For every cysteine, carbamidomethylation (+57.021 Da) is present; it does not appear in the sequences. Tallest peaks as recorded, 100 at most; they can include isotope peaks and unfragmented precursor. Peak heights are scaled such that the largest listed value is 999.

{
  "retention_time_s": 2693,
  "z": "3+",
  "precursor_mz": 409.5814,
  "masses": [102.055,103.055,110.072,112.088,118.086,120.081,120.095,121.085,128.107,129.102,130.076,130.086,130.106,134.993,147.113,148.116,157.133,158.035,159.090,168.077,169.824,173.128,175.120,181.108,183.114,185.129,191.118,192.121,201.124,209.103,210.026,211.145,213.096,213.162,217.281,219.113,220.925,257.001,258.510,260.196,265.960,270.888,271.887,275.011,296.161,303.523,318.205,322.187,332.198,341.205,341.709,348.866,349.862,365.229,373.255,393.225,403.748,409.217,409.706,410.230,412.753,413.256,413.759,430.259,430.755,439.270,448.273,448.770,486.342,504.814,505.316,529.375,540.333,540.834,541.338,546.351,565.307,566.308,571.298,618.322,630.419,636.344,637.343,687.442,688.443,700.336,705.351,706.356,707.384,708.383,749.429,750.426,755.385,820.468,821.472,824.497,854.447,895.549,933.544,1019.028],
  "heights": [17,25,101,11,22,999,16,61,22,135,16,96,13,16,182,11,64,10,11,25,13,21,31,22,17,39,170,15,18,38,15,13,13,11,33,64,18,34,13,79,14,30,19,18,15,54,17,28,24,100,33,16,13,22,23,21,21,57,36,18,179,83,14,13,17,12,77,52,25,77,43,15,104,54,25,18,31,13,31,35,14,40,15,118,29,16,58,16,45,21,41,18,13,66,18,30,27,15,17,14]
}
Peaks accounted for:
y1 147.113
y2 260.196
y5 529.375
y6 630.419
y7 687.442
y8 824.497
y8++ 412.753
y9++ 448.273
y10++ 504.814
y11++ 540.333
b2 219.113
b3 332.198
b8 755.385
b9 854.447
y1-H2O 129.102
y1-NH3 130.086
y8-H2O++ 403.748
y9-H2O++ 439.270
a2 191.118
int AL-CO 157.133
int AH-CO 181.108
int AL 185.129
int AH 209.103
int VI 213.162
int LAH 322.187
int ALAH 393.225
Imm-H 110.072
Imm-F 120.081
Imm-F isotope 121.085
y1-H2O isotope 130.106
y1 isotope 148.116
a2 isotope 192.121
y8++ isotope 413.256
y8++ 2nd isotope 413.759
y10++ isotope 505.316
y11++ isotope 540.834
y11++ 2nd isotope 541.338
y7 isotope 688.443
Match: FALAHGTGVIIK, very strong, 99%
Modified residues: none | Molecular formula: C58H95N15O14 | Precursor mass error: +3.3 ppm | Matched intensity: 67% | Cleavages seen: 11 of 11 | Residues the ladder does not order: none

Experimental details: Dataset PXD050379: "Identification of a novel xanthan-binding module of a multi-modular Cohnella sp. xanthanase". The analysed material came from Cohnella sp. Sample details: strain: 56 VKM B-36720; genome: JAZDQE000000000; material: culture supernatant (secretome); extract: in-gel tryptic digest. The peptides result from digestion with trypsin. Note that the data were acquired on Q Exactive HF with HCD fragmentation.